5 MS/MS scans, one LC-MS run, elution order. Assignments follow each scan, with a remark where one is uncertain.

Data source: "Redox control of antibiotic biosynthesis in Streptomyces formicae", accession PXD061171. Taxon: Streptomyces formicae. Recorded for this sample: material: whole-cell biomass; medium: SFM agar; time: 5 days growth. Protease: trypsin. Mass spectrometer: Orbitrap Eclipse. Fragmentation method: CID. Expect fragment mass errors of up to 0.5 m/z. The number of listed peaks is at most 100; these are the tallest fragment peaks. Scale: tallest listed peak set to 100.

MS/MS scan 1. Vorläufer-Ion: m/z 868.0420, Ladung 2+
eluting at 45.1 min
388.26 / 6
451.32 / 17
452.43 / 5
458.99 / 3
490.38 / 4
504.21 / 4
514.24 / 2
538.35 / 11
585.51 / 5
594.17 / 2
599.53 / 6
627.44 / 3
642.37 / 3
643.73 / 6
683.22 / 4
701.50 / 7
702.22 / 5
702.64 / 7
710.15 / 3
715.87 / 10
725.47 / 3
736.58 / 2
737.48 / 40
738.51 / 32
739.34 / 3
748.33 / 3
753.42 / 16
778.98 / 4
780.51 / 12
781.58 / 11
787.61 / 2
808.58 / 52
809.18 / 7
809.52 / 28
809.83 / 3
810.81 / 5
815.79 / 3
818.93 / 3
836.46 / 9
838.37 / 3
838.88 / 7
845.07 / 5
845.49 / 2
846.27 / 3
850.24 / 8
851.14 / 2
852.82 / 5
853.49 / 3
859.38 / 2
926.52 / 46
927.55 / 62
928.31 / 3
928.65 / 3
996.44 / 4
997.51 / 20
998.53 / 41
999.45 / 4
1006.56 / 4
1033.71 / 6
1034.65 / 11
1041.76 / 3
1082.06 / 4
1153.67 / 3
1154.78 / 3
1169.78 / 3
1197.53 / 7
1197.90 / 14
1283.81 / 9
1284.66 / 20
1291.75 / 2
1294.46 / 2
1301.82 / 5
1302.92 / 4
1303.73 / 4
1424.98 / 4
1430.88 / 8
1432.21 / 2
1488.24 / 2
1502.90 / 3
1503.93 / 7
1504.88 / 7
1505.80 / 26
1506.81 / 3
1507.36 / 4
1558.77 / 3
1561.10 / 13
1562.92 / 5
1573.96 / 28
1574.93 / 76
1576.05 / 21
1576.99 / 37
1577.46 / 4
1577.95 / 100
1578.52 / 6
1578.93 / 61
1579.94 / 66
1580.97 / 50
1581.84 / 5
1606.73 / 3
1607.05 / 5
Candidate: [TMTpro]-K[TMTpro]APQYSK[TMTpro] picked at isotope +1 (outside chance, 35%)
Identified fragments: 451.32 = y1, 452.43 = y1 iso1, 538.35 = y2, 701.50 = y3, 737.48 = b1, 780.51 = a2, 808.58 = b2, 926.52 = y5, 997.51 = y6, 1033.71 = b4, 1283.81 = b6

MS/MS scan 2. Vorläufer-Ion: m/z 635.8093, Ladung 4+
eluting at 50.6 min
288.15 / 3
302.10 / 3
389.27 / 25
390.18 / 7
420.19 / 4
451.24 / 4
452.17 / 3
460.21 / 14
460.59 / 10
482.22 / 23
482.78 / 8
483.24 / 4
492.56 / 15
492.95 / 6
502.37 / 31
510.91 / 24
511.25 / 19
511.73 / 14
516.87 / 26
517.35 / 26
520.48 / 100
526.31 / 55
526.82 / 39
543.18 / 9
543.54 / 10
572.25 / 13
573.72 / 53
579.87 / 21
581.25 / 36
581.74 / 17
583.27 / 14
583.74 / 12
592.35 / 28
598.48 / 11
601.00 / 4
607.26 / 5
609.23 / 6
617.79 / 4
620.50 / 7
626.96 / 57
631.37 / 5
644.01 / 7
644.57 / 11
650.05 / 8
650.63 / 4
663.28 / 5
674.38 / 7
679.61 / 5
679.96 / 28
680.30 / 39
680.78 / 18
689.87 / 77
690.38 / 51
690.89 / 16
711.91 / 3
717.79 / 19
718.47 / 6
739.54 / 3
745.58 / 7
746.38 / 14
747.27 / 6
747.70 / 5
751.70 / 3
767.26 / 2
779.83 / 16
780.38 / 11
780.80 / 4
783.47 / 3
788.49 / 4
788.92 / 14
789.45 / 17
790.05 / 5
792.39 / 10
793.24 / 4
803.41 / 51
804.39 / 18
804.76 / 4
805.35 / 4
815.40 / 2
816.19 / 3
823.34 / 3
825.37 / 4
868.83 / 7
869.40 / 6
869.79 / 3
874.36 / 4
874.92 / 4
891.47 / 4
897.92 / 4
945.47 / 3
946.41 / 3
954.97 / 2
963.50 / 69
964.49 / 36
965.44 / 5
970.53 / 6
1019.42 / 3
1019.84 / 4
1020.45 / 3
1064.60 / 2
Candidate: [TMTpro]-DGDAEVHHVNPTC[Carbamidomethyl]GDEITLR picked at isotope +1 (probable, 90%); or [TMTpro]-DGDAEVHHVN[Deamidated]PTC[Carbamidomethyl]GDEITLR (outside chance, 10%)
A deamidated peptide is hard to tell from a heavier isotope of the unmodified one.
Modifications: a TMTpro tag on the N-terminus and carbamidomethylation on C13; Chemical formula: C99[13C]7H168N30[15N]2O38S; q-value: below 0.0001; Order taken from the database: G2-D3, H7-N10, L19-R20
Identified fragments for the leading candidate: 288.15 = y2, 389.27 = y3, 390.18 = y3 iso1, 420.19 = b1, 460.59 = b10+++, 482.22 = y8++, 502.37 = y4, 526.31 = b12+++, 579.87 = b13+++, 581.25 = y10++, 583.27 = b8++ or y15+++, 592.35 = b3, 631.37 = y5, 650.05 = y17+++, 663.28 = b4, 680.30 = b16+++, 689.87 = b10++, 746.38 = y6, 747.27 = y6 iso1, 788.92 = b12++, 792.39 = b5, 793.24 = b5 iso1, 803.41 = y7, 804.39 = y7 iso1, 891.47 = b6, 945.47 = y8-H2O, 954.97 = b15++, 963.50 = y8, 964.49 = y8 iso1, 1064.60 = y9

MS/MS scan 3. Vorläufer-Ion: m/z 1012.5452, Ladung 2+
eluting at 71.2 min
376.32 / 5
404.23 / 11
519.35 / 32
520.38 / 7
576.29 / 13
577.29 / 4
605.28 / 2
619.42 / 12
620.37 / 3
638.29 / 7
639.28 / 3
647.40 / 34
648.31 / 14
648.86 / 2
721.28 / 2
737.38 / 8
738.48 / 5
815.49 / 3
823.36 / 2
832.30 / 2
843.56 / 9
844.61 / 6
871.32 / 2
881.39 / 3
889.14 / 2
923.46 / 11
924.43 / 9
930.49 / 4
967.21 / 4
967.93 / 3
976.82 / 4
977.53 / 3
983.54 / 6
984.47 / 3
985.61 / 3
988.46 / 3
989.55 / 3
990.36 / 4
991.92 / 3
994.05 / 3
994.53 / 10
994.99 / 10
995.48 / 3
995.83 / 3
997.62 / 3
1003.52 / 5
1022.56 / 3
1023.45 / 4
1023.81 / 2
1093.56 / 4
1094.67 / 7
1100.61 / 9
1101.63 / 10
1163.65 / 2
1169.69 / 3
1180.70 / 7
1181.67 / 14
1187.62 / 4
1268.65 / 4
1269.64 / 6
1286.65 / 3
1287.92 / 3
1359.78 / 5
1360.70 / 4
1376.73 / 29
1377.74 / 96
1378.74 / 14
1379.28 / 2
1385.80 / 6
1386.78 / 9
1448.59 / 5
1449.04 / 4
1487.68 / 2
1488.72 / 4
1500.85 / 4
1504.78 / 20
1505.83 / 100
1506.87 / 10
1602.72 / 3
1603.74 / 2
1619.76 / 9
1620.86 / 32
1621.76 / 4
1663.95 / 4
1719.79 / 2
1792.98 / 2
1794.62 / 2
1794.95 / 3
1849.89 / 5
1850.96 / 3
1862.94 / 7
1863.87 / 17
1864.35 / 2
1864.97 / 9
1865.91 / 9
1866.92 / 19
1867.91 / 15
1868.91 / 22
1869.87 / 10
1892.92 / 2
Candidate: [TMTpro]-VDGAPVSAVSVVN[Deamidated]YGER (uncertain, 55%); or [TMTpro]-VDGAPVSAVSVVNYGER picked at isotope +1 (outside chance, 35%)
A deamidated peptide is hard to tell from a heavier isotope of the unmodified one.
Protein match: GCN5-related N-acetyltransferase (KY5_7327, A0A291QLM1)
Identified fragments for the leading candidate: 376.32 = a1, 404.23 = b1, 519.35 = b2, 520.38 = b2 iso1, 576.29 = b3, 577.29 = b3 iso1, 619.42 = a4, 639.28 = y5, 647.40 = b4, 648.31 = b4 iso1, 721.28 = y6-NH3, 815.49 = a6, 843.56 = b6, 844.61 = b6 iso1, 924.43 = y8, 930.49 = b7, 983.54 = b8-H2O, 984.47 = b8-H2O iso1, 1003.52 = precursor-H2O++, 1023.45 = y9, 1094.67 = y10, 1100.61 = b9, 1163.65 = y11-H2O, 1169.69 = b10-H2O, 1181.67 = y11, 1187.62 = b10, 1268.65 = b11-H2O, 1286.65 = b11, 1359.78 = y13-H2O, 1377.74 = y13, 1378.74 = y13 iso1, 1385.80 = b12, 1488.72 = y15-NH3, 1500.85 = b13, 1505.83 = y15, 1506.87 = y15 iso1, 1602.72 = y16-H2O, 1620.86 = y16, 1621.76 = y16 iso1, 1663.95 = b14, 1849.89 = b16, 1850.96 = b16 iso1

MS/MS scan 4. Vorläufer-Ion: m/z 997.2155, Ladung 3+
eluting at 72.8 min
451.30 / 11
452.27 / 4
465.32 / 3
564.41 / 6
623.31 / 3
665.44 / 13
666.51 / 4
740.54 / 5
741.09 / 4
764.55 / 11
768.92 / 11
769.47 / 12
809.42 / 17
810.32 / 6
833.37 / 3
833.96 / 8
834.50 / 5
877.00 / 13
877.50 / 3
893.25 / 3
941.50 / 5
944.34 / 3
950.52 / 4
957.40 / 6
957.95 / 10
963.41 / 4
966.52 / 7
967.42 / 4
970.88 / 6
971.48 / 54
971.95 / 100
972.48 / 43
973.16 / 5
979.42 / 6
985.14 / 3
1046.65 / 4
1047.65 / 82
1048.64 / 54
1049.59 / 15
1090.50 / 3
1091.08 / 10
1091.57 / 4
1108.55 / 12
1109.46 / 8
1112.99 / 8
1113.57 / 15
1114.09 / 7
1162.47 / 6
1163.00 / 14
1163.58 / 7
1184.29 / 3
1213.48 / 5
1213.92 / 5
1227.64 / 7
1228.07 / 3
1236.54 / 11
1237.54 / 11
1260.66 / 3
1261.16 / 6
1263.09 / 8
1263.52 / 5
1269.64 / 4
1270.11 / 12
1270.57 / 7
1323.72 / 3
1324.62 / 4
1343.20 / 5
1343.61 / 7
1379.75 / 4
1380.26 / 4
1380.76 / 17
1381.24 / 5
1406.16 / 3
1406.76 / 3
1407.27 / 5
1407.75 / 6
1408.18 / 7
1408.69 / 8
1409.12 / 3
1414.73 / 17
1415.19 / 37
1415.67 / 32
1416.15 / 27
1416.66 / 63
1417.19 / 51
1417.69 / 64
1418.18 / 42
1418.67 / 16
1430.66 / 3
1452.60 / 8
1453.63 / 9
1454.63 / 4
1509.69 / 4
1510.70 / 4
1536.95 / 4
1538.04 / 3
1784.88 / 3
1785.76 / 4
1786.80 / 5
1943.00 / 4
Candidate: [TMTpro]-C[Carbamidomethyl]ASGEWLQ[Deamidated]SEGK[TMTpro]PGEVTLK[TMTpro] (favoured, 80%); or [TMTpro]-C[Carbamidomethyl]ASGEWLQSEGK[TMTpro]PGEVTLK[TMTpro] picked at isotope +1 (outside chance, 5%)
A deamidated peptide is hard to tell from a heavier isotope of the unmodified one.
Protein match: Branched-chain-amino-acid aminotransferase (KY5_5691, A0A291QG77)
Identified fragments for the leading candidate: 451.30 = y1, 452.27 = y1 iso1, 465.32 = b1, 564.41 = y2, 623.31 = b3, 665.44 = y3, 666.51 = y3 iso1, 740.54 = y8++, 764.55 = y4, 769.47 = y9++, 809.42 = b5, 810.32 = b5 iso1, 833.96 = y10++, 877.00 = y11++, 941.50 = y12++, 950.52 = y6, 971.95 = b12++, 1047.65 = y7, 1048.64 = y7 iso1, 1090.50 = b7-H2O, 1091.08 = y14++, 1108.55 = b7, 1109.46 = b7 iso1, 1113.57 = b15++, 1163.00 = b16++, 1184.29 = y16++, 1227.64 = y17++, 1270.11 = b18++, 1324.62 = b9, 1453.63 = b10, 1454.63 = b10 iso1, 1536.95 = y9, 1538.04 = y9 iso1, 1943.00 = b12

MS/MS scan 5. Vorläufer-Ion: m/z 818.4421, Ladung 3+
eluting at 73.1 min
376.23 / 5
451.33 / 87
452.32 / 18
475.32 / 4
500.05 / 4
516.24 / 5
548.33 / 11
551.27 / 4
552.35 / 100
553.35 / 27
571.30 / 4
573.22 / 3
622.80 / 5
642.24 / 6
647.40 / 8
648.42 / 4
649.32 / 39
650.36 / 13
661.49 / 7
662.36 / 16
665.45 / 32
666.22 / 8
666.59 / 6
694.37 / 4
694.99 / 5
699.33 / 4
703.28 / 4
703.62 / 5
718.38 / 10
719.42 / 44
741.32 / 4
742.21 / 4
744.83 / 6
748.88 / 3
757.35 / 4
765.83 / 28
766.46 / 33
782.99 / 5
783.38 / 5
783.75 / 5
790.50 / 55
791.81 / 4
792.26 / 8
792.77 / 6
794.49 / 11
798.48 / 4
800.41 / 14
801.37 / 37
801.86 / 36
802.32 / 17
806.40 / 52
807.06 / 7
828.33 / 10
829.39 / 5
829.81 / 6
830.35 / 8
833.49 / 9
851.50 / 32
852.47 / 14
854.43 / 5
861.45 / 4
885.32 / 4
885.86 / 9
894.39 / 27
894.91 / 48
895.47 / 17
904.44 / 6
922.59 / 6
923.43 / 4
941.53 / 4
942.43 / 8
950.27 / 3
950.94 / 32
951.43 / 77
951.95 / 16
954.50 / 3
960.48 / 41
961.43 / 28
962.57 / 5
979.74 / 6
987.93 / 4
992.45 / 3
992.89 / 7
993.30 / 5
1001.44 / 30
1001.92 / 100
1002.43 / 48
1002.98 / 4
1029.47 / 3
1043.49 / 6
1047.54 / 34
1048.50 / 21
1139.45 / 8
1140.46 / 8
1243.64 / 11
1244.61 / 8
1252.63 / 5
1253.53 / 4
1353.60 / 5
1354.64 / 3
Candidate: [TMTpro]-GDATPDVSPVTDAAGELTK[TMTpro] picked at isotope +1 (secure, 99%)
Modifications: a TMTpro tag on the N-terminus and a TMTpro tag on K19; Chemical formula: C93[13C]14H176N22[15N]4O38; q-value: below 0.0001; Protein match: Putative secreted protein (KY5_3040c, A0A291Q919); Order taken from the database: G1-A3, P5-D6, P9-V10, T11-A13
Identified fragments: 451.33 = y1, 452.32 = y1 iso1, 548.33 = b3, 552.35 = y2, 553.35 = y2 iso1, 647.40 = y3-H2O, 649.32 = b4, 650.36 = b4 iso1, 665.45 = y3, 718.38 = a5, 765.83 = b13++, 794.49 = y4, 801.37 = b14++, 833.49 = y5-H2O, 851.50 = y5, 852.47 = y5 iso1, 861.45 = b6, 894.91 = b16++, 922.59 = y6, 923.43 = y6 iso1, 951.43 = b17++, 960.48 = b7, 961.43 = b7 iso1, 1001.92 = b18++, 1029.47 = b8-H2O, 1047.54 = b8, 1048.50 = b8 iso1, 1243.64 = b10, 1244.61 = b10 iso1